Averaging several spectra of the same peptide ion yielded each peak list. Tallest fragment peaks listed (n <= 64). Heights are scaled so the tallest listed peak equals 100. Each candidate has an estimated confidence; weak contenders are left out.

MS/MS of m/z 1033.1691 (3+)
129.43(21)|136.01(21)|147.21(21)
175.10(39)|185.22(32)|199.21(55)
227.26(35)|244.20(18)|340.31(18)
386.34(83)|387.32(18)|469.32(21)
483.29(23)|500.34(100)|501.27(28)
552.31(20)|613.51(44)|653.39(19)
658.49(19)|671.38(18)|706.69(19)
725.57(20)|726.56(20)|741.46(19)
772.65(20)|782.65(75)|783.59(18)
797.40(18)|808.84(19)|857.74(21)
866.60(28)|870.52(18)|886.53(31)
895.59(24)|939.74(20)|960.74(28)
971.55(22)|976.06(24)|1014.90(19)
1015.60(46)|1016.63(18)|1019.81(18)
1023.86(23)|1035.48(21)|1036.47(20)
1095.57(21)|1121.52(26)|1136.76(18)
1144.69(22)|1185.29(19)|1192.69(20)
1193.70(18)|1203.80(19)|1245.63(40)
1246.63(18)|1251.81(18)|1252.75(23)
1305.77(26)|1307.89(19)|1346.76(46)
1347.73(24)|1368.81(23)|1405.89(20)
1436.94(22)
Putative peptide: IILEGGSIHVDGEGTC(+57.02)ITTEEC(+57.02)LLNPNR 0.99
Modifications: carbamidomethylation on C16 and carbamidomethylation on C22 | Formula: C129H213N37O47S2 | Intensity explained: 45% | Backbone bonds with an ion: 15 of 27
Fragment annotation:
* 500.34 = y4
* 386.34 = y3
* 199.21 = a2
* 1015.60 = y8
* 1346.76 = y11
* 613.51 = y5
* 1245.63 = y10
* 175.10 = y1
* 227.26 = b2
* 886.53 = y7
* 501.27 = y4 13C
* 1347.73 = y11 13C
* 483.29 = y4-NH3
* 1144.69 = y9
* 469.32 = b4
* 726.56 = y6
* 772.65 = y20+++
* 1016.63 = y8 13C
* 387.32 = y3 13C
* 340.31 = b3
* 1246.63 = y10 13C
* 1019.81 = b10

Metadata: The sample comes from Zea mays. The data were collected using HCD fragmentation. The fragment scans are low resolution (about ±0.5 m/z).